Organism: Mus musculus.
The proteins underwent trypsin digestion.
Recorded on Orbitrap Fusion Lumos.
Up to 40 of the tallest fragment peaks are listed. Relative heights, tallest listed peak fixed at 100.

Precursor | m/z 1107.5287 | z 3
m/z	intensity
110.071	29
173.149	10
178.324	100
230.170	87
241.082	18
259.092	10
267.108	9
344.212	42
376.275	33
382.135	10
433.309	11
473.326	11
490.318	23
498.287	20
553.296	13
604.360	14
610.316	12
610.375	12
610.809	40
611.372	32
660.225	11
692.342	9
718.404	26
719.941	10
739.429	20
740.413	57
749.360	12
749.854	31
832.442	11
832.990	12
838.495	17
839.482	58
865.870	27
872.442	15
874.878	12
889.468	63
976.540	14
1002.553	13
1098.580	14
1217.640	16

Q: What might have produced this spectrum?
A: (tmt)-NPGIQ(deam)VHEDYDC(mmts)TLNQTNIGNNNNK(tmt) (confidence 98%)

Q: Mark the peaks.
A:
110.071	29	imm. H
173.149	10	?
178.324	100	?
230.170	87	intact tag
241.082	18	?
259.092	10	?
267.108	9	internal HE
344.212	42	b1
376.275	33	y1
382.135	10	internal HED
433.309	11	?
473.326	11	?
490.318	23	y2
498.287	20	b3
553.296	13	b8²⁺
604.360	14	y3
610.316	12	?
610.375	12	?
610.809	40	b9²⁺
611.372	32	b4
660.225	11	?
692.342	9	b10²⁺
718.404	26	y4
719.941	10	?
739.429	20	?
740.413	57	b5
749.360	12	?
749.854	31	b11²⁺
832.442	11	y5
832.990	12	?
838.495	17	?
839.482	58	b6
865.870	27	b13-H2O²⁺
872.442	15	y6-NH3
874.878	12	b13²⁺
889.468	63	y6
976.540	14	b7
1002.553	13	y7
1098.580	14	?
1217.640	16	y9

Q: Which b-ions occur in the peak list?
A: b1, b3, b4, b5, b6, b7, b8, b9, b10, b11 and b13.

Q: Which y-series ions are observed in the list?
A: y1, y2, y3, y4, y5, y6, y7 and y9.

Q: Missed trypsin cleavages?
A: Zero missed sites.